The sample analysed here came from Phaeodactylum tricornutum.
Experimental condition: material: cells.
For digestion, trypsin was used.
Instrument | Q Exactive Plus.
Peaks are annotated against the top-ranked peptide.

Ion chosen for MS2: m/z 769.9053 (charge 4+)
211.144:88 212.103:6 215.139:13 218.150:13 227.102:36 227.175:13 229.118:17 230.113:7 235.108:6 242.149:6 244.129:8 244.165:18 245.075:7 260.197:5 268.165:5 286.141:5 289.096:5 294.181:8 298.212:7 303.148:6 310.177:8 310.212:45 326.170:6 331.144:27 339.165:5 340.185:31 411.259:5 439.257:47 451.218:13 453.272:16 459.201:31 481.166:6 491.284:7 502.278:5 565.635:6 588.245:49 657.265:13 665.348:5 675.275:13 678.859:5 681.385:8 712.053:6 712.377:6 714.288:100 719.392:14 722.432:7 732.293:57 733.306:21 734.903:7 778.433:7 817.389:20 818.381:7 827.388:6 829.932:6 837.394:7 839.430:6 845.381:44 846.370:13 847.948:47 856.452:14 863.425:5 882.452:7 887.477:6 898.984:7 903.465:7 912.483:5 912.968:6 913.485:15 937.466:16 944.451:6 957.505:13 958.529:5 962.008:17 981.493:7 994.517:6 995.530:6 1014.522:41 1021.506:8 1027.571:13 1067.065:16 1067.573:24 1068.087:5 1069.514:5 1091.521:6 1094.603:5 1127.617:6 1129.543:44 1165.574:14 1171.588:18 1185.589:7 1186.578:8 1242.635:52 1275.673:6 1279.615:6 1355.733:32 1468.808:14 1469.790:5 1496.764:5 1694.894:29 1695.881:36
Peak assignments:
ion	m/z
PI internal	211.144
y2	218.150
EP internal	227.102
IL internal	227.175
VE internal	229.118
IDG internal	286.141
C[+57.0215]Q internal	289.096
a2	303.148
LVP internal	310.212
VEP internal	326.170
b2	331.144
PEI internal	340.185
PIVE internal	439.257
PEIL internal	453.272
b3	459.201
y5	491.284
y16³⁺	565.635
b4	588.245
b5-H2O	657.265
PIVEPE internal	665.348
b5	675.275
PEILID internal	681.385
b6-H2O	714.288
y7	719.392
b6	732.293
y14²⁺	734.903
a7	817.389
y8-NH3	839.430
b7	845.381
y16²⁺	847.948
y8	856.452
y17-H2O²⁺	903.465
y17²⁺	912.483
b8	944.451
y9	957.505
y18²⁺	962.008
y10	1014.522
y20²⁺	1067.065
y20²⁺ isotope	1067.573
y11	1129.543
y12	1242.635
y14	1468.808
y16	1694.894
Proposed peptide: [+57.0215]-IC[+57.0215]QESGLVPIVEPEILIDGTHDLATTAK
Confidence: 90%
Mods: carbamidomethylation on the N-terminus and carbamidomethylation on C2 | Theoretical neutral mass: 3075.5798 Da | Precursor error: +4.0 ppm | Backbone bonds with an ion: 19 of 27 | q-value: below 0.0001 | From protein: Fructose-bisphosphate aldolase (PTTT1_LOCUS32961, A0A8J9TRB0) | Organism: Phaeodactylum tricornutum | Neutral mass: 3075.592 Da